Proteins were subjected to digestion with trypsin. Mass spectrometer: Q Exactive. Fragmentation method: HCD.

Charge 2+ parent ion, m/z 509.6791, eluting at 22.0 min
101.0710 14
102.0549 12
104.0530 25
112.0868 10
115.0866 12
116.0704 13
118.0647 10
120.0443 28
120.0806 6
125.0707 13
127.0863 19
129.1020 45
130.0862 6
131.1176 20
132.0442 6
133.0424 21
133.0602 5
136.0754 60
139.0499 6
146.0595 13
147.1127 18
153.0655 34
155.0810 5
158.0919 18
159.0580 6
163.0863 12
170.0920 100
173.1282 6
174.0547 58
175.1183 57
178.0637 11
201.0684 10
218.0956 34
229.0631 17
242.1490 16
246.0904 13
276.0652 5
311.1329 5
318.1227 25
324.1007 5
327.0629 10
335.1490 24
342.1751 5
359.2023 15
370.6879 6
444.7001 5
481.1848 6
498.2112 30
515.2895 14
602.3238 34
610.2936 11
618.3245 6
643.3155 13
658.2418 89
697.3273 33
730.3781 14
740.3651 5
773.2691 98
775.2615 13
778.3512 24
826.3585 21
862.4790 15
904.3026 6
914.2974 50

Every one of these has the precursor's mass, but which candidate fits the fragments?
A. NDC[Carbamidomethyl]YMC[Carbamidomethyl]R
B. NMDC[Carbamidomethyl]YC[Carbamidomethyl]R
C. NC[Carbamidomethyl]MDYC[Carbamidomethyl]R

B, namely NMDC[Carbamidomethyl]YC[Carbamidomethyl]R. Ion matches (b and y): 3 for A, 7 for B and 4 for C.

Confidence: confident
Peak labels: {"Imm-M": 104.05, "Imm-R-NH3": 112.09, "Imm-C(cam)": 133.04, "Imm-Y": 136.08, "y1-NH3": 158.09, "y1": 175.12, "a2": 218.10, "b2-NH3": 229.06, "b2": 246.09, "y2-NH3": 318.12, "y2": 335.15, "y3-NH3": 481.18, "y3": 498.21, "y4": 658.24, "y5": 773.27, "y6": 904.30}